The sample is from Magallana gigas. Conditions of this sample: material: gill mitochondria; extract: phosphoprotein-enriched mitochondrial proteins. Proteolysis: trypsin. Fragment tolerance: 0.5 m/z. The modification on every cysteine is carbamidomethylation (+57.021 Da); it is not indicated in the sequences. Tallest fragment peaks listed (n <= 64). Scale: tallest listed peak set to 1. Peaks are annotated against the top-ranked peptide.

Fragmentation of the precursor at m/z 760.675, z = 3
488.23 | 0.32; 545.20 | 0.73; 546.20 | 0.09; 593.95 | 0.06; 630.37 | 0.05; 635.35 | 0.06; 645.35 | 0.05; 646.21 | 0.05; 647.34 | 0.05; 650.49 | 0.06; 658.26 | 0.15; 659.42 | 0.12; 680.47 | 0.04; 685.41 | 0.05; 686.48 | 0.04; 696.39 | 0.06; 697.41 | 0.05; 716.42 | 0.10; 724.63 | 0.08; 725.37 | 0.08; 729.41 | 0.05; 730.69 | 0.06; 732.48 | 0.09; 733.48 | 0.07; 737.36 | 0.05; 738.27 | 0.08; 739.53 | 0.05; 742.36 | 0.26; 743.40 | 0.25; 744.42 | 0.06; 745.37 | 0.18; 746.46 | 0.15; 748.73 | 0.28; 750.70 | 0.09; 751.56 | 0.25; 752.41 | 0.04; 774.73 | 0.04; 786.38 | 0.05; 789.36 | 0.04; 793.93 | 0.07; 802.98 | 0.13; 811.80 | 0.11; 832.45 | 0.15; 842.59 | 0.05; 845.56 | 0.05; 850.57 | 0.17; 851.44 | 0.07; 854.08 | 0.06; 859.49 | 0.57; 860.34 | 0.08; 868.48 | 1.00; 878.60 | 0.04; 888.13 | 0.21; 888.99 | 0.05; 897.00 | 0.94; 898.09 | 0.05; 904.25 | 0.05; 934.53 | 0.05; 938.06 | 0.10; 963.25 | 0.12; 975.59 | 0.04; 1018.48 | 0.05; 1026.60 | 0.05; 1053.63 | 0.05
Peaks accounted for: {"y4": 488.23, "y5": 545.20, "y5 isotope": 546.20, "b5": 630.37, "y6": 658.26, "y7": 745.37, "b14-H2O++": 802.98, "b14++": 811.80, "y8": 832.45, "b15-H2O++": 859.49, "b15++": 868.48, "b16++": 897.00}
Peptide call: EKENENAMEELMSSLGPSER - 0.99
Explained intensity: 51%; Bonds covered: 6 of 19; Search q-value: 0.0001; Observed mass: 2279.003 Da; Order not shown by the fragments: E1-E5, N6-M12, P17-R20